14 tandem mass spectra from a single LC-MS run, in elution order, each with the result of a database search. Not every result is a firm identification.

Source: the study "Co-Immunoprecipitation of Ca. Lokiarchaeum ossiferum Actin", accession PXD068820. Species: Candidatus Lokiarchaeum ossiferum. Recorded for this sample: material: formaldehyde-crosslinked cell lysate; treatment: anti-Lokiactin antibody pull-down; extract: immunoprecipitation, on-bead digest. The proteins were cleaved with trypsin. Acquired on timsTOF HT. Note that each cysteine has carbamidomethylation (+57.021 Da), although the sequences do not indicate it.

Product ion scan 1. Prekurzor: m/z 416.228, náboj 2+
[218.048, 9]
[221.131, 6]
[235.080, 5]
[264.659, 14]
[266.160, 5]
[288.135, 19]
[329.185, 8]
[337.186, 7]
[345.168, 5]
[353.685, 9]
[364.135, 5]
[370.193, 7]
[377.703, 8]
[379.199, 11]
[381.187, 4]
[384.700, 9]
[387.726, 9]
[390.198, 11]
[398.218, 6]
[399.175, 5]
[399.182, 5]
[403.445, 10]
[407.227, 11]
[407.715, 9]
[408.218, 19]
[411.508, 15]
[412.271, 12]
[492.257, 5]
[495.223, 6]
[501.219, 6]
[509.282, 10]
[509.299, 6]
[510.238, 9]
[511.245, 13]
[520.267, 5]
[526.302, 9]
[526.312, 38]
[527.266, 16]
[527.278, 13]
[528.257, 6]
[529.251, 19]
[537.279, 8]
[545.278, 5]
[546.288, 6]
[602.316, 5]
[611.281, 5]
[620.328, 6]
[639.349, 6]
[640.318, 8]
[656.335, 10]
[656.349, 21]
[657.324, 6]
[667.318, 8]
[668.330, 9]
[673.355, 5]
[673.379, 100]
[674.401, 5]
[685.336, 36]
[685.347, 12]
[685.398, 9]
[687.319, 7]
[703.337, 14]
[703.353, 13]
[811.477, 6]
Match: GTFNHKK, weak, 45%
Annotation: 288.135: b3-18, 337.186: y5^2, 379.199: y6-17^2, 399.182: internal FNH, 407.227: parent-18^2, 407.715: parent-17^2, 412.271: y3, 509.282: y4-17, 526.312: y4, 527.278: internal FNHK, 656.349: y5-17, 673.379: y5, 685.347: b6

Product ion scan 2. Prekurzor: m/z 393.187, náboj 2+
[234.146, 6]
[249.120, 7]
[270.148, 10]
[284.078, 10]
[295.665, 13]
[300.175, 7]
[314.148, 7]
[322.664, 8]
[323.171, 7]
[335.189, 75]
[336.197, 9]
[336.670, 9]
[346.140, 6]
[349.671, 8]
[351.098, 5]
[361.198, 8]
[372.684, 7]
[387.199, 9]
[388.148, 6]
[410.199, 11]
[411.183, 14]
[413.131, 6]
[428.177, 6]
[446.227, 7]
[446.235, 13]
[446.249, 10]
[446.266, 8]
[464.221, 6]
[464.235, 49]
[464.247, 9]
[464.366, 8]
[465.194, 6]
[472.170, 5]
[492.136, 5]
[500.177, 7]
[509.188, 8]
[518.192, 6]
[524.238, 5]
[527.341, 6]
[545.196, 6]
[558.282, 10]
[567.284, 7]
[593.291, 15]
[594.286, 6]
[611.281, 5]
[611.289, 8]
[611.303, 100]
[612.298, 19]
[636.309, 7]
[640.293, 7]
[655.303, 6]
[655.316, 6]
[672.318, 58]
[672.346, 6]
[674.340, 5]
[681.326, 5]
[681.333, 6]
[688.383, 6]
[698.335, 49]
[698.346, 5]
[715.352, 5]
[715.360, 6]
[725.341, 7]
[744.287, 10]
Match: SSFETSK, strong, 85%
Calculated mass: 784.3603 Da | Backbone bonds with an ion: 5 of 6 | Protein: ATP citrate synthase (NEF87_000072, A0ABY6HJT3) | Location: 93-99 | Taxon: Candidatus Lokiarchaeum
Annotation: 234.146: y2, 335.189: y3, 349.671: y6^2, 446.227: y4-18, 464.235: y4, 465.194: internal SFET, 593.291: y5-18, 611.303: y5, 698.335: y6

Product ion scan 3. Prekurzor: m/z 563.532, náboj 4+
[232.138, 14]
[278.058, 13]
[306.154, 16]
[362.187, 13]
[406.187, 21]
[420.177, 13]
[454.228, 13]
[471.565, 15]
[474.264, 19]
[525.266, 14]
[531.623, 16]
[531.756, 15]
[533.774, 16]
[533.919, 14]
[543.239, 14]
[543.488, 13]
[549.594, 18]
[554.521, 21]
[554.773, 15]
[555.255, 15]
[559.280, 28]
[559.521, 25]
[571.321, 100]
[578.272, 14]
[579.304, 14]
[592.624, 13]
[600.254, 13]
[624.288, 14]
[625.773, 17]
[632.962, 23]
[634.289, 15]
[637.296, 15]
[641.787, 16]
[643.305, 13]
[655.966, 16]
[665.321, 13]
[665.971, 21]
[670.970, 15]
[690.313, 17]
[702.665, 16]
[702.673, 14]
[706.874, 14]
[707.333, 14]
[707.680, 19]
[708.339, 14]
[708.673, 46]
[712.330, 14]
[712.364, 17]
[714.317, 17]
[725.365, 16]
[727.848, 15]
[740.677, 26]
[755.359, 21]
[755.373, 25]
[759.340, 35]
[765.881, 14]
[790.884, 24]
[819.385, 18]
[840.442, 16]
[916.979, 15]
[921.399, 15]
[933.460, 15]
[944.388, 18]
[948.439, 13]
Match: unassigned

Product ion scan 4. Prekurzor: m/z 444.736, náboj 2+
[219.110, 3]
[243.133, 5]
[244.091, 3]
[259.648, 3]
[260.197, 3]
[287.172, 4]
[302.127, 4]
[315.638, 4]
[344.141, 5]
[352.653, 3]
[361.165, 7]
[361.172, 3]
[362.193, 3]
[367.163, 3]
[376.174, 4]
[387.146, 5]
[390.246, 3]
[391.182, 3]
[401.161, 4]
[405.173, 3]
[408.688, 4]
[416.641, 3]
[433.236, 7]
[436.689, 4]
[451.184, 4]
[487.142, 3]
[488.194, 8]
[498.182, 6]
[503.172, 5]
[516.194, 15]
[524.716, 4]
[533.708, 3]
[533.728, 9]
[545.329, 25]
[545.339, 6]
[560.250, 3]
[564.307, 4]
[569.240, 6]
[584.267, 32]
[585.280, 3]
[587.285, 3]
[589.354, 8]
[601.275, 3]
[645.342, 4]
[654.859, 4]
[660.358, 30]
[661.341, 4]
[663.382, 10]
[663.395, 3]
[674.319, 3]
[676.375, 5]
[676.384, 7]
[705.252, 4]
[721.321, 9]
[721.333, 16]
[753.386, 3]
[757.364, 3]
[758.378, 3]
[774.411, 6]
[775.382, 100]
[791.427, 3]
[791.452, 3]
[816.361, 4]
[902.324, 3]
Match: IDDVGELK, weak, 55%
Annotation: 260.197: y2, 344.141: b3, 545.329: y5, 660.358: y6, 757.364: y7-18, 775.382: y7

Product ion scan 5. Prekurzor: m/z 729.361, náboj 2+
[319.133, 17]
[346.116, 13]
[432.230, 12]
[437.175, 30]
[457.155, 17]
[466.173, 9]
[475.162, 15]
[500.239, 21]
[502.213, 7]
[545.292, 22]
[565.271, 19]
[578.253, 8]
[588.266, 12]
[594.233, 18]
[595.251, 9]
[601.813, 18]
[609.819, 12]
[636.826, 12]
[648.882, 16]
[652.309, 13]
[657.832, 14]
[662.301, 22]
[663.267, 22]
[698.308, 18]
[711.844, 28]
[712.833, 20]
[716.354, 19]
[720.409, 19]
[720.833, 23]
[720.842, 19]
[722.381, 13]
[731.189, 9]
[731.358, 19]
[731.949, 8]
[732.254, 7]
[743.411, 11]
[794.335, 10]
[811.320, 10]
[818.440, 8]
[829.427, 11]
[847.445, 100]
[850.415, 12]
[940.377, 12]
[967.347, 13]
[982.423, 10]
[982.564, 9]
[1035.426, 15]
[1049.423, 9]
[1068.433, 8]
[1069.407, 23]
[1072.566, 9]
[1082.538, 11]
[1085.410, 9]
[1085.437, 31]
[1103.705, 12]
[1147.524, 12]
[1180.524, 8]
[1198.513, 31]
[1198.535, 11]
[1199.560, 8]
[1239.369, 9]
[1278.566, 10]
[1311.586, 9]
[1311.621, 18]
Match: (-17.03)-QQENKSEEEILK, strong, 85%
Calculated mass: 1456.7046 Da | Backbone bonds with an ion: 7 of 11 | Protein: Chromosome partition protein Smc (NEF87_001709, A0ABY6HS80) | Location: 451-462 | Taxon: Candidatus Lokiarchaeum
Annotation: 545.292: y9^2, 609.819: y10^2, 698.308: b6, 720.842: parent-17^2, 829.427: y7-18, 847.445: y7, 1068.433: b9-17, 1072.566: y9-17, 1085.437: b9, 1180.524: b10-18, 1198.513: b10, 1311.621: b11

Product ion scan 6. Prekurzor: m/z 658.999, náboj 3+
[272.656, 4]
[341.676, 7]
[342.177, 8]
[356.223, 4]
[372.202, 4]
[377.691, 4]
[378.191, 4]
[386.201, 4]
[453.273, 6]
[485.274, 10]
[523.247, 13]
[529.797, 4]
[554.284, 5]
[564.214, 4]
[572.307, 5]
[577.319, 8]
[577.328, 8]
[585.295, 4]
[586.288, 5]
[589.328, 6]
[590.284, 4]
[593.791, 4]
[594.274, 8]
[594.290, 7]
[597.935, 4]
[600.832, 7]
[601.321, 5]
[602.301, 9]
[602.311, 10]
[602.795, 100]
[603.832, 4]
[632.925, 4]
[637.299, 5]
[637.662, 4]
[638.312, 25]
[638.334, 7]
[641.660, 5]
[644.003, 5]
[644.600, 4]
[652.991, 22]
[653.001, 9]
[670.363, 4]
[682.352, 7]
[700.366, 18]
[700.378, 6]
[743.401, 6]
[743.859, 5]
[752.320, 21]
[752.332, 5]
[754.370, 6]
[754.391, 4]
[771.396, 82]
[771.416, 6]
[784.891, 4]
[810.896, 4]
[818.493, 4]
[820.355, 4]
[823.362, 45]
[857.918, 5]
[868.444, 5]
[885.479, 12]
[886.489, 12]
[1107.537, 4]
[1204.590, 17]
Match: unidentified

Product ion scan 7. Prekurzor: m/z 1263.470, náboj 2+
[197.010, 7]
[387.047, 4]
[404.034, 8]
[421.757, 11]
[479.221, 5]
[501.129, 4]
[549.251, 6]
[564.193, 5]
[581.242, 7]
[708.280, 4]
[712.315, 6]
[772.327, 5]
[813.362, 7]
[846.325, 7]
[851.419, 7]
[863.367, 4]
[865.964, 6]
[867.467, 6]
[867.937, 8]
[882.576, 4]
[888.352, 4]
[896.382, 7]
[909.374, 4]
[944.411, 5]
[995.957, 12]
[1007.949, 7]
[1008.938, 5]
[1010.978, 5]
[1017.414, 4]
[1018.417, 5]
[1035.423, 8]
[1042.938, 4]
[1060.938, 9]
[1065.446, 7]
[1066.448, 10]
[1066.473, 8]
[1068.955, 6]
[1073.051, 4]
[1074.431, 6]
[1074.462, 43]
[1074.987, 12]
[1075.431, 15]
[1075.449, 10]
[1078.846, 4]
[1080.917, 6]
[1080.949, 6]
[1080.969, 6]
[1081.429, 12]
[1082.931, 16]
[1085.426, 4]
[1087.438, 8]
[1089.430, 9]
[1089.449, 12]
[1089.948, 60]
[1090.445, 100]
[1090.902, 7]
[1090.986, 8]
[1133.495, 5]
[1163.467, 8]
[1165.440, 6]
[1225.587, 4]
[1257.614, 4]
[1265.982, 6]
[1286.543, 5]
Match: unknown

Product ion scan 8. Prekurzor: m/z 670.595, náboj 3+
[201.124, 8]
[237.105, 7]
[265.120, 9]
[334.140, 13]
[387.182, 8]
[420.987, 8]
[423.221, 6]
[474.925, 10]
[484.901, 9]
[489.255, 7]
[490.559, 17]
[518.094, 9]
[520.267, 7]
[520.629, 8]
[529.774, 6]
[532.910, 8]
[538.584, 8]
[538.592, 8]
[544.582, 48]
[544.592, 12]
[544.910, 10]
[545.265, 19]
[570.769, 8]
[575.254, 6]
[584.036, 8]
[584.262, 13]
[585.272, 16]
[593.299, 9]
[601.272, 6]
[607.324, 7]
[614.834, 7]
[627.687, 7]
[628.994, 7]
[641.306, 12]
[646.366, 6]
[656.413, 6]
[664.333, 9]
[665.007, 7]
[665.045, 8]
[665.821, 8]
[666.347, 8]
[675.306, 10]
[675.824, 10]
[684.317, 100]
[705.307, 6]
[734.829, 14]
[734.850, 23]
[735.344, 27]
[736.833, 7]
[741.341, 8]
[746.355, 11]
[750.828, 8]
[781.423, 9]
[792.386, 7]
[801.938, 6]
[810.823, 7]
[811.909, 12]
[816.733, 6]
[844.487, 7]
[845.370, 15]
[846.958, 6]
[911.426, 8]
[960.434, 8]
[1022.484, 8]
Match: no peptide assigned

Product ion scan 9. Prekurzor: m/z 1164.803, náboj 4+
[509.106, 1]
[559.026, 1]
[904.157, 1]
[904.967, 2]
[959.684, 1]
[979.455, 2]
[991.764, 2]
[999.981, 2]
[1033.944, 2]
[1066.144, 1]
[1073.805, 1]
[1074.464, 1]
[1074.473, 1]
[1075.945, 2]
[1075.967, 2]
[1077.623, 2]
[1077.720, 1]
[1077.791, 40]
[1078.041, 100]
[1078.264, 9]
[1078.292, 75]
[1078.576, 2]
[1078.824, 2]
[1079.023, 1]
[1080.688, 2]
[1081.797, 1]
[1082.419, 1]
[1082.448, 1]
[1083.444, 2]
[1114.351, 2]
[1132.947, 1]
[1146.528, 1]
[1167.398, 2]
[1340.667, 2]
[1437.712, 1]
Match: unknown

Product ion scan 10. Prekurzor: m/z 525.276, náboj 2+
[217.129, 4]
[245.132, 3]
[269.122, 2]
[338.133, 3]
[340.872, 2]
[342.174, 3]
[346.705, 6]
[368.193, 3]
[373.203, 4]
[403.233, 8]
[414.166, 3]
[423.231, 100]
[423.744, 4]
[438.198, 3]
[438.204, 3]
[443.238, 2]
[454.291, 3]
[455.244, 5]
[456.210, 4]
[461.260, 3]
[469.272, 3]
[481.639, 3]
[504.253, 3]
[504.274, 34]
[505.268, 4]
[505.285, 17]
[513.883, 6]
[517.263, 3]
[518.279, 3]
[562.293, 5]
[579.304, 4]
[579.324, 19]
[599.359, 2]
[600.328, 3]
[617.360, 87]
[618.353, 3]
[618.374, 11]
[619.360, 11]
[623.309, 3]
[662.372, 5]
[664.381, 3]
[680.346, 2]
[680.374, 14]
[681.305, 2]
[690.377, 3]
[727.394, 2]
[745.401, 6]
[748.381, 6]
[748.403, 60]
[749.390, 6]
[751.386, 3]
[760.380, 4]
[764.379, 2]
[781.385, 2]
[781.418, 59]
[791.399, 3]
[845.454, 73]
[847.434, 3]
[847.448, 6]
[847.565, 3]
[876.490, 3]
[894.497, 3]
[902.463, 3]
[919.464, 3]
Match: GFPMITVER, strong, 90%
Calculated mass: 1048.5376 Da | Backbone bonds with an ion: 5 of 8 | Protein: Aminopeptidase (NEF87_002582, A0ABY6HVA7) | Location: 438-446 | Taxon: Candidatus Lokiarchaeum
Annotation: 245.132: internal MI, 403.233: y3, 423.231: y7^2, 504.274: y4, 599.359: y5-18, 600.328: y5-17, 617.360: y5, 748.403: y6, 845.454: y7

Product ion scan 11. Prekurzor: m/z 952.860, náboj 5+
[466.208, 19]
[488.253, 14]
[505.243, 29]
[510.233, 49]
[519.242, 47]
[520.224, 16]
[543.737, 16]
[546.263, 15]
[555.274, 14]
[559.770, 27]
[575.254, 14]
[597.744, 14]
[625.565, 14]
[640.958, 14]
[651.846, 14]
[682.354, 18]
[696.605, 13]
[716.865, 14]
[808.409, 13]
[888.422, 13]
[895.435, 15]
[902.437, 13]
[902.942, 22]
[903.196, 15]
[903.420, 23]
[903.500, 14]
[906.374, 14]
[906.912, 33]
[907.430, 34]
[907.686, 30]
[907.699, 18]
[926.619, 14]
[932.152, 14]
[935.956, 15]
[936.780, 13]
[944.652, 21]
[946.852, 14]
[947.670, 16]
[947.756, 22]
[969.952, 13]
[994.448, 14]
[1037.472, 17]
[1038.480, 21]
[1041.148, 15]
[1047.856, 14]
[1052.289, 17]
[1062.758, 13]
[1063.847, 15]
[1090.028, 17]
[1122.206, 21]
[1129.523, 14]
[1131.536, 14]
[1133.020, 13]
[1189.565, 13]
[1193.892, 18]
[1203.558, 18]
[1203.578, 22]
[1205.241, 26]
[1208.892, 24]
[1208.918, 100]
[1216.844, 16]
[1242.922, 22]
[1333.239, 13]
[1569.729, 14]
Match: no confident match

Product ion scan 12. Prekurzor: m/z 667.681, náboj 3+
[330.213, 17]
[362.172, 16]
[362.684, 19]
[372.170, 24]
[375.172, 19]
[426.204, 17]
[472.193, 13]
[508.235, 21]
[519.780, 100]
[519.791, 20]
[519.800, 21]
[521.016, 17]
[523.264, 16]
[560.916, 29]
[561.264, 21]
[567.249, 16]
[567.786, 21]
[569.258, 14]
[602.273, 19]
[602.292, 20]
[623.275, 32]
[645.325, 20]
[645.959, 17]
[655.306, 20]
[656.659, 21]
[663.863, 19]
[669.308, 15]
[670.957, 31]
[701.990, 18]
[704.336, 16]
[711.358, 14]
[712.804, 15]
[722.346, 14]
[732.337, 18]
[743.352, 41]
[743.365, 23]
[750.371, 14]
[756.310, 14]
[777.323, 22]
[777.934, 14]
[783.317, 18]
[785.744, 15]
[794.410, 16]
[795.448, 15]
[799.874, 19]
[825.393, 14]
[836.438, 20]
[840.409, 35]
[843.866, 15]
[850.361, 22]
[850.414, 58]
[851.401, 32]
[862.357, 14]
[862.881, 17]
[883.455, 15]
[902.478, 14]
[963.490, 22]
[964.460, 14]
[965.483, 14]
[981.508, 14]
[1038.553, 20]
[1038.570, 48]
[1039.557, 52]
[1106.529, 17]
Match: unidentified

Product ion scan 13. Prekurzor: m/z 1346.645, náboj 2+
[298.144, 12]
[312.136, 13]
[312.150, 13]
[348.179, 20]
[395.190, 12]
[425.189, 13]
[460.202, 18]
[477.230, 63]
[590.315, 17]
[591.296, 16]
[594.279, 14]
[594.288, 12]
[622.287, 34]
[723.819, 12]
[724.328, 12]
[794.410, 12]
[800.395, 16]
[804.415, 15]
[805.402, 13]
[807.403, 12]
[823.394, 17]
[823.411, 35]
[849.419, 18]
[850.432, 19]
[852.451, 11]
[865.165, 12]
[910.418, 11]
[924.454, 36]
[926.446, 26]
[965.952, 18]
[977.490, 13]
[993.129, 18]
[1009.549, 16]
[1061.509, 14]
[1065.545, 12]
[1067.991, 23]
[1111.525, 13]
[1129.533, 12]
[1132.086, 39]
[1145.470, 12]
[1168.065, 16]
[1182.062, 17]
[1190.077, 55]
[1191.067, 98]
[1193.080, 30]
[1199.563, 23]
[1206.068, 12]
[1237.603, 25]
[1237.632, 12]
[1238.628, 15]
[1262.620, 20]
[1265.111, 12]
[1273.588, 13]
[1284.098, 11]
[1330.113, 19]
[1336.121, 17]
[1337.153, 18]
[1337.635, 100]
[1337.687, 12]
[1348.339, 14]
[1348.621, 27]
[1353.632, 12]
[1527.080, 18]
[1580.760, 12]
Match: none found

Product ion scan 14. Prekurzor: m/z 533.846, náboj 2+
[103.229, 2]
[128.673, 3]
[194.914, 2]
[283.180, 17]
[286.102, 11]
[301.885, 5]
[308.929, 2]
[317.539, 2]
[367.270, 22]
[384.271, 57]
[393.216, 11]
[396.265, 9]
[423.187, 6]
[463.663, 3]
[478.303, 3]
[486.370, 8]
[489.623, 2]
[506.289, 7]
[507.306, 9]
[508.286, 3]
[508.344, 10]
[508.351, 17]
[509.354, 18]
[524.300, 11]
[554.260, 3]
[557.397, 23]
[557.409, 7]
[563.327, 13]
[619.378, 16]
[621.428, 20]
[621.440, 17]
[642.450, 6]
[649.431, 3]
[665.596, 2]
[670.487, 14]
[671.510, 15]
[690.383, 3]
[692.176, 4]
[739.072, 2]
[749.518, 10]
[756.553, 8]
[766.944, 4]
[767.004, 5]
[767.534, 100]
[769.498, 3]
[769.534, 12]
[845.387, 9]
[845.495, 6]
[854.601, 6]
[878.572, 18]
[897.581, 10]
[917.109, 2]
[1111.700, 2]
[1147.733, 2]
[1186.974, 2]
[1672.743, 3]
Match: GLEPLAILIK, moderate, 70%
Annotation: 384.271: y7^2, 486.370: y4, 508.344: internal PLAIL, 557.397: y5, 563.327: b6-18, 621.428: internal PLAILI, 670.487: y6, 767.534: y7, 878.572: y8-18